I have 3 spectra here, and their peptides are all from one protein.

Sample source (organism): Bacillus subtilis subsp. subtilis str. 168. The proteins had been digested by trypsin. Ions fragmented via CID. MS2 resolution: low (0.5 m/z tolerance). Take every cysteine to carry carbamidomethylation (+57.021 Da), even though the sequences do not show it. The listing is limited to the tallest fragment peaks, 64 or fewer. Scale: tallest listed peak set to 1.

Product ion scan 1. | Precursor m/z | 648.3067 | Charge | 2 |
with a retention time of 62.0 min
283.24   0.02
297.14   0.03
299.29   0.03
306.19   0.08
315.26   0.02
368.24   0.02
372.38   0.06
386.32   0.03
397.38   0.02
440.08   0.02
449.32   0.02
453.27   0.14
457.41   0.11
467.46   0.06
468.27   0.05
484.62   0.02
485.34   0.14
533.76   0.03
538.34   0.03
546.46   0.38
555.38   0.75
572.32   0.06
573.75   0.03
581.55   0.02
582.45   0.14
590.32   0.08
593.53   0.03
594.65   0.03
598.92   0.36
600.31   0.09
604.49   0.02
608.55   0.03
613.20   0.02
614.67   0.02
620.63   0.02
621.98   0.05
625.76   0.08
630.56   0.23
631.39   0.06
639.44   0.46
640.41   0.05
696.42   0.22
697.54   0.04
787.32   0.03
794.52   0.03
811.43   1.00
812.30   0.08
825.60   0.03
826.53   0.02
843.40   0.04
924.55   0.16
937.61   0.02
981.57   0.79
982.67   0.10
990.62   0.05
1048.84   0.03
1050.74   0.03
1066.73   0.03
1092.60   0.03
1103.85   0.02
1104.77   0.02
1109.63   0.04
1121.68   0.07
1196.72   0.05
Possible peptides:
* VSQGIDNEFMR 99%
Fragment matches: 297.14: b3-H2O; 306.19: y2; 315.26: b3; 372.38: b4; 453.27: y3; 457.41: a5; 467.46: b5-H2O; 485.34: b5; 546.46: y9-H2O(2+); 555.38: y9(2+); 582.45: y4; 598.92: y10(2+); 600.31: b6; 639.44: p-H2O(2+); 696.42: y5; 811.43: y6; 812.30: y6 M+1; 825.60: b8-H2O; 843.40: b8; 924.55: y7; 981.57: y8; 982.67: y8 M+1; 990.62: b9; 1092.60: y9-NH3; 1109.63: y9; 1121.68: b10; 1196.72: y10

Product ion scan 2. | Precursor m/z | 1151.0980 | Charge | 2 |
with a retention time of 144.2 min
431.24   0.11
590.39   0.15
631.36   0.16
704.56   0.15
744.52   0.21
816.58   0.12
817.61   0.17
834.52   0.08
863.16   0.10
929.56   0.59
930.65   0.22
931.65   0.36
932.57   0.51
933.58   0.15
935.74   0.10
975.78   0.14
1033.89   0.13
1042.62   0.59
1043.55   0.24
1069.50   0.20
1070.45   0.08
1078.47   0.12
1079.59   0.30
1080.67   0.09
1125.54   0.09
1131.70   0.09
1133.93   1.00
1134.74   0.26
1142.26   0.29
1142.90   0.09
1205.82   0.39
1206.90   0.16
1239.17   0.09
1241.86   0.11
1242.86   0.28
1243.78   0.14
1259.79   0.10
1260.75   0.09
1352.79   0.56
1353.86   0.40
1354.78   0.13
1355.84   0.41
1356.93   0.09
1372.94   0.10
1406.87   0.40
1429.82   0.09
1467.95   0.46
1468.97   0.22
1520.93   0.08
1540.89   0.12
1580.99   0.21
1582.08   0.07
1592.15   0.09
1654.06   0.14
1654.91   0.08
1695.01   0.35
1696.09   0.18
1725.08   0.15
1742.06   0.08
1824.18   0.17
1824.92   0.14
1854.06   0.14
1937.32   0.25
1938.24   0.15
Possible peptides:
* QHVLENLDFYLGQLAENVAK 99%
Fragment matches: 431.24: y4; 590.39: b5-NH3; 631.36: y6; 704.56: b6-NH3; 744.52: y7; 816.58: b7-H2O; 817.61: b7-NH3; 834.52: b7; 929.56: y9; 930.65: y9 M+1; 931.65: b8-H2O; 932.57: b8-NH3; 933.58: b8-NH3 M+1; 1042.62: y10; 1043.55: y10 M+1; 1079.59: b9-NH3; 1080.67: b9-NH3 M+1; 1142.26: p-H2O(2+); 1205.82: y11; 1206.90: y11 M+1; 1241.86: b10-H2O; 1242.86: b10-NH3; 1243.78: b10-NH3 M+1; 1259.79: b10; 1260.75: b10 M+1; 1352.79: y12; 1353.86: y12 M+1; 1355.84: b11-NH3; 1356.93: b11-NH3 M+1; 1372.94: b11; 1429.82: b12; 1467.95: y13; 1468.97: y13 M+1; 1540.89: b13-NH3; 1580.99: y14; 1582.08: y14 M+1; 1654.06: b14-NH3; 1654.91: b14-NH3 M+1; 1695.01: y15; 1696.09: y15 M+1; 1725.08: b15-NH3; 1742.06: b15; 1824.18: y16; 1854.06: b16-NH3; 1937.32: y17; 1938.24: y17 M+1

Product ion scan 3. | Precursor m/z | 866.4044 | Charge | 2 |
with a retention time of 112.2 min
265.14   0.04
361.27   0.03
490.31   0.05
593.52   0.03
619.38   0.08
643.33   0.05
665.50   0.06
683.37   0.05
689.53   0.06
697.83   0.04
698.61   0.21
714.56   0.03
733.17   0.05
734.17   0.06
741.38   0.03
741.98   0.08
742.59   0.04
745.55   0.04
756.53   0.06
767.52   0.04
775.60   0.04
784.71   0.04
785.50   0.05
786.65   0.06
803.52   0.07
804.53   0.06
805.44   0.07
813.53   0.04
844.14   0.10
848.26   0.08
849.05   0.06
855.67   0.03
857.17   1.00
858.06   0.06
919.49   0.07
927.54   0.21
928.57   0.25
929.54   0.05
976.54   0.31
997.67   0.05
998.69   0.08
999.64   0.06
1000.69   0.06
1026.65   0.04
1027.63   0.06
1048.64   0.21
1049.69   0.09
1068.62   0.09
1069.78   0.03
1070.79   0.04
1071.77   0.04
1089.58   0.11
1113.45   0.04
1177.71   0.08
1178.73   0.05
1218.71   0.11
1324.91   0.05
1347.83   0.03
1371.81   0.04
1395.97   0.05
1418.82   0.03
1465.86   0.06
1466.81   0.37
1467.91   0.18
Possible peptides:
* LEAAEELGNWEEWR 99%
Fragment matches: 361.27: y2; 490.31: y3; 619.38: y4; 643.33: b6; 745.55: y12(2+); 756.53: b7; 785.50: a8; 805.44: y5; 813.53: b8; 857.17: p-H2O(2+); 919.49: y6; 927.54: b9; 976.54: y7; 1089.58: y8; 1218.71: y9; 1347.83: y10; 1371.81: b12; 1418.82: y11

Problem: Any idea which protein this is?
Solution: Lactate utilization protein B (lutB, O07021).

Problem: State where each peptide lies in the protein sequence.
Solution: VSQGIDNEFMR (14-24), LEAAEELGNWEEWR (39-52), QHVLENLDFYLGQLAENVAK (60-79).

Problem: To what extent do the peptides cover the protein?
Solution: They account for 45 of the protein's 479 residues (9%).